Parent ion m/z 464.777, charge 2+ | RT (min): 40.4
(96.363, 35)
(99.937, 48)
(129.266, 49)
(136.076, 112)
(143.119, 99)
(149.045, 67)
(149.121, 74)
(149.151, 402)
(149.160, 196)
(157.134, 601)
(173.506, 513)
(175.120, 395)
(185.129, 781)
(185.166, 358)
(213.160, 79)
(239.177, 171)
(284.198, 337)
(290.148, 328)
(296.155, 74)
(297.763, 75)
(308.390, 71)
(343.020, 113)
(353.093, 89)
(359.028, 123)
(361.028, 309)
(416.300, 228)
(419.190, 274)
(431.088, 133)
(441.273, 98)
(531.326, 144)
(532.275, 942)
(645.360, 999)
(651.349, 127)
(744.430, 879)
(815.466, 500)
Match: IAVIIEDR
Reliability: 0.99
PTMs: none
Formula: C41H73N11O13
Matched intensity: 66%
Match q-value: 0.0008
Precursor neutral mass: 927.539 Da
Peak labels: {"y1+ +R": 175.12, "y2+ +D": 290.15, "y3+ +E": 419.19, "y4+ +I": 532.28, "y5+ +I": 645.36, "y6+ +V": 744.43, "y7+ +A": 815.47, "b2+ +IA": 185.13, "b3+ +V": 284.20, "a2+": 157.13, "VI-CO internal": 185.17, "VI internal": 213.16}

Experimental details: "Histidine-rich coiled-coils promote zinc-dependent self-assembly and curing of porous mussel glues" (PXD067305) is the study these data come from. The sample was sourced from Mytilus edulis. The proteins were cleaved with trypsin. Acquisition instrument: Orbitrap Fusion.